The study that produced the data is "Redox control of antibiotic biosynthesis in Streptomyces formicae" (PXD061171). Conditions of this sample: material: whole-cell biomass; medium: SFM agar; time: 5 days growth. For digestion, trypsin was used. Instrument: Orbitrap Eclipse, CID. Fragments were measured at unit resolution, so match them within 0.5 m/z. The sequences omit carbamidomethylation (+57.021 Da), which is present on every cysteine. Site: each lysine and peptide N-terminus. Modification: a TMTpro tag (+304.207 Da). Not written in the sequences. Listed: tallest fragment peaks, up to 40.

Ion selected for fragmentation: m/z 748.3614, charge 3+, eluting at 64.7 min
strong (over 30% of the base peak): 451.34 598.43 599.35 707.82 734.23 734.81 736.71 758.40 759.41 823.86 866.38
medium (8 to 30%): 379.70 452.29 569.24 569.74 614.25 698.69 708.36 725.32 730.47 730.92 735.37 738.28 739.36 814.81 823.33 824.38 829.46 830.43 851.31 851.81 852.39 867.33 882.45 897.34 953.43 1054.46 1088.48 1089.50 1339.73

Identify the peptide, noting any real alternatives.
SCWGASTTGDSACFK
Probability correct: 99%
Other possibilities: none found

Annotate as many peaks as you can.
451.34: y1, 598.43: y2, 758.40: y3, 734.23: b12-18(2+), 759.41: y3 iso1, 707.82: b11(2+), 866.38: b5, 599.35: y2 iso1, 897.34: b14(2+), 569.24: b8-18(2+), 829.46: y4, 452.29: y1 iso1, 823.33: b13(2+), 867.33: b5 iso1, 1088.48: y7, 953.43: b6, 725.32: y11(2+), 1054.46: b7, 379.70: y3(2+), 1089.50: y7 iso1, 830.43: y4 iso1, 738.28: b3

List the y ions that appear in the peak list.
y1, y2, y3, y4, y7 and y11.

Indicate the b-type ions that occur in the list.
b3, b5, b6, b7, b11, b13 and b14.